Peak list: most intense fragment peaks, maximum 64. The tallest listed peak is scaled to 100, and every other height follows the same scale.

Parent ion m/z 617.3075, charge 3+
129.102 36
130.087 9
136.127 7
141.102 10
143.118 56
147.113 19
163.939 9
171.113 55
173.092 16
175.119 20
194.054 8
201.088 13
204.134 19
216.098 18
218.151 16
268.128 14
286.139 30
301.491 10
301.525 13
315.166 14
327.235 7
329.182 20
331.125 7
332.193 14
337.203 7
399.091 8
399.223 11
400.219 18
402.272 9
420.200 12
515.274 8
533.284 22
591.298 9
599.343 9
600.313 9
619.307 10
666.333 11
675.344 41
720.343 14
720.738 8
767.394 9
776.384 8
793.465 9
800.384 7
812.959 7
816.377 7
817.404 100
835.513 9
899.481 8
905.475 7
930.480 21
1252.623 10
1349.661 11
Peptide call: VAENSPAGGHLPTGTEQGK
Confidence: very strong, 99%
Modifications: none
Elemental formula: C77H124N24O29
Calculated monoisotopic mass: 1848.8966 Da
Precursor error: +2.2 ppm
Matched intensity: 60%
Organism: Streptomyces peucetius
Measured neutral mass: 1848.901 Da
Explained peaks:
129.102 36 y1-H2O
130.087 9 y1-NH3
136.127 7 unknown
141.102 10 unknown
143.118 56 a2
147.113 19 y1
163.939 9 unknown
171.113 55 b2
173.092 16 AE-CO internal
175.119 20 unknown
194.054 8 unknown
201.088 13 AE internal
204.134 19 y2
216.098 18 unknown
218.151 16 unknown
268.128 14 unknown
286.139 30 unknown
301.491 10 unknown
301.525 13 unknown
315.166 14 y3-NH3
327.235 7 unknown
329.182 20 unknown
331.125 7 ENS internal
332.193 14 y3
337.203 7 unknown
399.091 8 unknown
399.223 11 unknown
400.219 18 unknown
402.272 9 unknown
420.200 12 PAGGH internal
515.274 8 unknown
533.284 22 PAGGHL internal
591.298 9 y12^2
599.343 9 unknown
600.313 9 unknown
619.307 10 y6
666.333 11 y14-H2O^2
675.344 41 y14^2
720.343 14 y7
720.738 8 unknown
767.394 9 unknown
776.384 8 unknown
793.465 9 unknown
800.384 7 y8-NH3
812.959 7 unknown
816.377 7 unknown
817.404 100 y8
835.513 9 unknown
899.481 8 unknown
905.475 7 unknown
930.480 21 y9
1252.623 10 y13
1349.661 11 unknown

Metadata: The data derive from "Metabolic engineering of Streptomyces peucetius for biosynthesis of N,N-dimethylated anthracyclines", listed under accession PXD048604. Biological source: Streptomyces peucetius subsp. caesius. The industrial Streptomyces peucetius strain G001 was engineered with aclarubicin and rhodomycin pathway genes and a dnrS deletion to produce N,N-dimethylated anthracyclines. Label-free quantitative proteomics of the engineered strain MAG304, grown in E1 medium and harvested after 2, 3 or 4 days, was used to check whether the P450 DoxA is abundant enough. Protein digestion was performed with trypsin. Setup: Q Exactive HF, HCD.